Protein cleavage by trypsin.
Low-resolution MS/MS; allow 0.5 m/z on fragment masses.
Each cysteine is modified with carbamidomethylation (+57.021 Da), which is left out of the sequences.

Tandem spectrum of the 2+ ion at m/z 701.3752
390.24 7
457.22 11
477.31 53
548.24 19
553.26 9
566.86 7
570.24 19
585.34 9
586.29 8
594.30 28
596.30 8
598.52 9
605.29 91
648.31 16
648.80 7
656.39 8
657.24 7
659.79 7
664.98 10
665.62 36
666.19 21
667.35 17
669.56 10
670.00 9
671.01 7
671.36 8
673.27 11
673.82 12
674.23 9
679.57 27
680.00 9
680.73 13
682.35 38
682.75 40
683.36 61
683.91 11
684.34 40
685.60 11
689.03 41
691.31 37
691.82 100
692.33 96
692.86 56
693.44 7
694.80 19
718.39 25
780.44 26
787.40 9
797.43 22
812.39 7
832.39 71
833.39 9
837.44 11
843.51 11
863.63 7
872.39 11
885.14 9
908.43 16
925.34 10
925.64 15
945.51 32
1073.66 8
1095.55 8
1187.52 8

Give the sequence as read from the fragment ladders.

The precursor sits at m/z 701.3752 with charge 2+, so the neutral mass is 1400.736 Da.

y ions: C-terminus first, starting mass water plus a proton (19.018):
y? 390.24: +371.22 = a gap of unknown composition
y? 477.31: +87.07 = S
y? 548.24: +70.93 = A
y? 605.29: +57.05 = G
y? 718.39: +113.10 = L/I
y? 832.39: +114.00 = N
y? 945.51: +113.12 = L/I
y? 1073.66: +128.15 = K/Q
y? 1187.52: +113.86 = N
Gap between the last y ion and the whole peptide (MH+): 214.22 = perhaps D + V, or L/I + T (order unknown)

b series (read from the N-terminus; start 1.007, a proton):
b? 457.22: +456.21 = a gap of unknown composition
b? 570.24: +113.02 = L/I
b? 797.43: +227.19 = perhaps A + R, or K/Q + V, or L/I + N (order unknown)

Combined: [214.22]N(K/Q)LNLGAS[371.22]. These steps give only the mass of each gap. Leu and Ile weigh the same, so both are written L.

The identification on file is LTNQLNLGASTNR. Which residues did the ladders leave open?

Gap 214.22 -> LT (214.132)
Gap 371.22 -> TNR (371.192)
Whole peptide: calculated 1400.737 Da, measured 1400.736.

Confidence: 0.99
Marked peaks:
390.24	y3
457.22	b4
477.31	y4
548.24	y5
553.26	b5-NH3
570.24	b5
594.30	y11^2
605.29	y6
656.39	a6
692.33	precursor-H2O^2
718.39	y7
780.44	b7-NH3
797.43	b7
832.39	y8
833.39	y8 M+1
837.44	b8-NH3
908.43	b9-NH3
945.51	y9
1073.66	y10
1095.55	b11-H2O
1187.52	y11